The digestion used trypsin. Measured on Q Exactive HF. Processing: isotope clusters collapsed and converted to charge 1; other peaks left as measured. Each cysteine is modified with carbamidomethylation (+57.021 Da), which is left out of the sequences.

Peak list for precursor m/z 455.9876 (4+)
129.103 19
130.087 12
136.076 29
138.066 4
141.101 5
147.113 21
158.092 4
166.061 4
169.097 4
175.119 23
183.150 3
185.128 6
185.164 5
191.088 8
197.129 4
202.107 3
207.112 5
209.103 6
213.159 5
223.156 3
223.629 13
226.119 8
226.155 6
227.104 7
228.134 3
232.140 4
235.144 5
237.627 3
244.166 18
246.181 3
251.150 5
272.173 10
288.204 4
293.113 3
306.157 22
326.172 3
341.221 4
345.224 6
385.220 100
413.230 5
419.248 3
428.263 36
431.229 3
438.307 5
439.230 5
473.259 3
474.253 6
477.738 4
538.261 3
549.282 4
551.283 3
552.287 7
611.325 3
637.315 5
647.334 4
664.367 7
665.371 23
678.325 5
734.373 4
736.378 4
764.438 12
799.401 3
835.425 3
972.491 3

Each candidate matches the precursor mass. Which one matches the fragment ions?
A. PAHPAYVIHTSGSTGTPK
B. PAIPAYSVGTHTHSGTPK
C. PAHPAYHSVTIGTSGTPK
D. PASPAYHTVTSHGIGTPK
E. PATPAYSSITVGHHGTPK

Option A: PAHPAYVIHTSGSTGTPK. Per candidate, the matched b and y ions number 13 for A, 3 for B, 10 for C, 3 for D and 4 for E.

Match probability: 0.99
Ion assignments: y1 at 147.113, y2 at 244.166, y7 at 647.334, y8 at 734.373, y9 at 835.425, y10 at 972.491, b2 at 169.097, b3 at 306.157, b4(2+) at 202.107, b5 at 474.253, b5(2+) at 237.627, b6 at 637.315, b7 at 736.378, y1-H2O at 129.103, y1-NH3 at 130.087, y2-H2O at 226.155, y10-H2O(2+) at 477.738, a2 at 141.101, int PAYV at 431.229, int IHTS at 439.230, immonium Y at 136.076